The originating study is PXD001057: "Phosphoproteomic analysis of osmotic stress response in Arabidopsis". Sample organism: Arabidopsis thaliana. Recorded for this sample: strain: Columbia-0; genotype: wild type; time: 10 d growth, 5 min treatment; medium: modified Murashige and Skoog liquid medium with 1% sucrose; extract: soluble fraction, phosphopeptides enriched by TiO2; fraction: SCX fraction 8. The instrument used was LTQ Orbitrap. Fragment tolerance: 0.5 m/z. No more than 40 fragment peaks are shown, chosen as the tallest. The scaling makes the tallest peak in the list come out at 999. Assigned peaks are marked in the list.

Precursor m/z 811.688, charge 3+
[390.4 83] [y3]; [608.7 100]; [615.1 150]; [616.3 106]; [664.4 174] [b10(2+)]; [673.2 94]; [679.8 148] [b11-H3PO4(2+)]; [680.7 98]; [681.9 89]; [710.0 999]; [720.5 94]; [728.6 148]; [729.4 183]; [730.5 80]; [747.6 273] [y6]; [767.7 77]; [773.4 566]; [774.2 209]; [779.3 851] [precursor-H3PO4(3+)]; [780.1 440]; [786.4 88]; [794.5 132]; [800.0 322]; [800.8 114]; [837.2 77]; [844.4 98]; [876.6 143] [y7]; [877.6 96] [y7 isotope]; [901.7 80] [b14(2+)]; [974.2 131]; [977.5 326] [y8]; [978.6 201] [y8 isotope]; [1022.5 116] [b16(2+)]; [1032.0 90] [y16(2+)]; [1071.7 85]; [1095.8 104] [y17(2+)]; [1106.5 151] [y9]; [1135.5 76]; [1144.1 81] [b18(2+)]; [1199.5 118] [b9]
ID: IEKFQS[Phospho]EEQQQ[Deamidated]TEDELQDK
P(correct): 95%
Not ruled out: none
Modifications: phosphorylation on S6 and deamidation on Q11
Monoisotopic mass: 2432.0268 Da
Matched intensity: 40%
Backbone bonds with an ion: 10 of 18